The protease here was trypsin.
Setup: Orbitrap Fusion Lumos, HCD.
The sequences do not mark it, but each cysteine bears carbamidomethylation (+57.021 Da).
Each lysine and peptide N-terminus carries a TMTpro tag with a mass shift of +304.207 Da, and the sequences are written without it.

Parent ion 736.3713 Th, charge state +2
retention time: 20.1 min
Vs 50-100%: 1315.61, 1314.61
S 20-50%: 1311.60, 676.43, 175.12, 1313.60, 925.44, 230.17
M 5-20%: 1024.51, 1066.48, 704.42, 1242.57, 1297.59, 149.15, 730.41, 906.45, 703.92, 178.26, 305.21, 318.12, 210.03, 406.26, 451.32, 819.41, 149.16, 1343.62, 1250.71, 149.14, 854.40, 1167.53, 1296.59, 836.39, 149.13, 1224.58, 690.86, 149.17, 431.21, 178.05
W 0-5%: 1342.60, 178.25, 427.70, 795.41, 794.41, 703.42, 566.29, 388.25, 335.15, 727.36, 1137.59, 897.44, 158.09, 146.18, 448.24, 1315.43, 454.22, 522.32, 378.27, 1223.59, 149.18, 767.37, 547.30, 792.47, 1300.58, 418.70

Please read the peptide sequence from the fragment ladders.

Converting the precursor at m/z 736.3713 (2+) to neutral mass gives 1470.728 Da.

y ions in order from the C-terminus, measured from water plus a proton (19.018):
y1 175.12: +156.10 = R
y2 335.15: +160.03 = C(+57.02)
y3 448.24: +113.09 = L/I
y4 547.30: +99.06 = V
y(n) 819.41: +272.11 = an unread stretch
y(n) 906.45: +87.04 = S
y(n) 1066.48: +160.03 = C(+57.02)
The whole peptide (MH+) lies 405.26 above the last y ion, matching T with the terminal +304.21

b series read N-terminus first; origin at a proton (1.007):
b1 406.26: +405.25 = T with the terminal +304.21
b2 566.29: +160.03 = C(+57.02)
b(n) 767.37: +201.08 = possibly N + S
b(n) 854.40: +87.03 = S
b(n) 925.44: +71.04 = A
b(n) 1024.51: +99.07 = V
b(n) 1137.59: +113.08 = L/I
Between the last b ion and the whole peptide (MH+ - H2O): 316.13 = possibly C(+57.02) + R

Across the two ladders, b 767.37 to the complement of y 819.41: 114.04 = possibly N, or G + G

The steps fix TCS[114.04 Da]SAVLCR, where a mass stands for residues that they leave open. L is written for L/I.

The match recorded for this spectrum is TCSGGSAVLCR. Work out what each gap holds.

- GG: calculated 114.043, observed 114.04
Whole peptide: calculated 1470.724 Da, measured 1470.728.

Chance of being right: 0.99
Ions assigned:
158.09,y_1-NH3
175.12,y_1
305.21,tag ion
318.12,y_2-NH3
335.15,y_2
378.27,a_1
406.26,b_1
431.21,y_3-NH3
448.24,y_3
547.30,y_4
566.29,b_2
727.36,parent-H2O++
767.37,b_5
819.41,y_8
836.39,b_6-H2O
854.40,b_6
897.44,a_7
906.45,y_9
925.44,b_7
1024.51,b_8
1066.48,y_10
1137.59,b_9